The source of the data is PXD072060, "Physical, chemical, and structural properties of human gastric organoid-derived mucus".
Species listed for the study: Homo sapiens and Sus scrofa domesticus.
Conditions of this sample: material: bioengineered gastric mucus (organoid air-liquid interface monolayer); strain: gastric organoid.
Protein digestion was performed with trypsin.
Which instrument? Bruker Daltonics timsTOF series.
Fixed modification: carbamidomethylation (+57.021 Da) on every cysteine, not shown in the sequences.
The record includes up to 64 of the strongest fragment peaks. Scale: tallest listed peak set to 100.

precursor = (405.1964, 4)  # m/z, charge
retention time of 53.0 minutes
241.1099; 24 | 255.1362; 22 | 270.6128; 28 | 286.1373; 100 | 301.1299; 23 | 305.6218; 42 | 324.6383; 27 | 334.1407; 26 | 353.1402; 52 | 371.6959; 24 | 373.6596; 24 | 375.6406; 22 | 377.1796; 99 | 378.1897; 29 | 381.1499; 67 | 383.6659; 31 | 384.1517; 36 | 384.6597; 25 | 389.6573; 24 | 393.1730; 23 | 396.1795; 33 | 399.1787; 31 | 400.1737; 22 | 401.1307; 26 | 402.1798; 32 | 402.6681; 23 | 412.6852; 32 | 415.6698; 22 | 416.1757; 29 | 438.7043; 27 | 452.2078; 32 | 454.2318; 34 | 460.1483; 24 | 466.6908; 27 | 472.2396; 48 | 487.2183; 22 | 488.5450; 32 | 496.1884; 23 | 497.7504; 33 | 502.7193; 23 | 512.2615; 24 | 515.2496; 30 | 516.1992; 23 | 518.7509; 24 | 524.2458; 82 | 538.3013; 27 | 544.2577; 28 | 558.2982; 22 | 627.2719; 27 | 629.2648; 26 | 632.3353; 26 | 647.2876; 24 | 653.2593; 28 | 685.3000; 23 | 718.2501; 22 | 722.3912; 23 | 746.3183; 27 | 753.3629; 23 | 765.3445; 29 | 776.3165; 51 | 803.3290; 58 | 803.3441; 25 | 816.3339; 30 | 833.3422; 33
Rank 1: SVLGDVGITEVFSDR with an aluminium ion in place of three protons (+23.958 Da); the site is not settled, possible, 40%
Neutral mass: 1616.756 Da
Identified fragments: 377.1796 is y3 | 524.2458 is y4 | 776.3165 is y6 | 472.2396 is b5 | 454.2318 is b5-H2O | 487.2183 is y8-NH3^2